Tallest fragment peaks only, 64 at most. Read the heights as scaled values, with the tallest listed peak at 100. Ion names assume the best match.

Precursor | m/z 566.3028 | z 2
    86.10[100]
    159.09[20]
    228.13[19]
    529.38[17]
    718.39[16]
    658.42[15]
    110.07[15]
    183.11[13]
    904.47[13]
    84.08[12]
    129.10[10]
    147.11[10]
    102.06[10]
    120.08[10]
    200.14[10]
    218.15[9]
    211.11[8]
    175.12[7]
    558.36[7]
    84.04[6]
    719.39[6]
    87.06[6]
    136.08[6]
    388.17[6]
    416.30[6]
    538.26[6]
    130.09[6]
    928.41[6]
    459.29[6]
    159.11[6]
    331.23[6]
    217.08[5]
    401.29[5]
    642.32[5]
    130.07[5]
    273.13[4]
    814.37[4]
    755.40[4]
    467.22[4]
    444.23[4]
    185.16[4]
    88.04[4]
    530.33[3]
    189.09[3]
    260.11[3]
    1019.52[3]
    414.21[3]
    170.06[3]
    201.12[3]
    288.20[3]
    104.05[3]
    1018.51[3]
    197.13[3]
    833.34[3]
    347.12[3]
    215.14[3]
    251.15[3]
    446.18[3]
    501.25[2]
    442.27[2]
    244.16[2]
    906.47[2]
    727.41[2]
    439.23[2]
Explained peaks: 147.11 y1; 218.15 y2; 331.23 y3; 459.29 y4; 558.36 y5; 718.39 y6; 904.47 y7; 1018.51 y8; 228.13 b2; 414.21 b3; 129.10 y1-H2O; 130.09 y1-NH3; 201.12 y2-NH3; 442.27 y4-NH3; 444.23 y7-NH3 2+; 501.25 y8-NH3 2+; 211.11 b2-NH3; 200.14 a2; 260.11 internal-C[Carbamidomethyl]V; 347.12 internal-WC[Carbamidomethyl]; 388.17 internal-C[Carbamidomethyl]VQ; 446.18 internal-WC[Carbamidomethyl]V; 84.04 imm Q-NH3; 84.08 imm K-NH3; 86.10 imm L/I; 87.06 imm N; 159.09 imm W; 1019.52 y8 iso1
Sequence: LNWC[Carbamidomethyl]VQIAK (0.99)
Elemental formula: C51H82N14O13S; Precursor error: +0.4 ppm; Observed mass: 1130.591 Da

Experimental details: Biological source: Homo sapiens. Sample details: material: cells; genotype: EGFR S1039A; extract: EGFR immunoprecipitate; method: AP-MS, Q Exactive. Ions fragmented via HCD.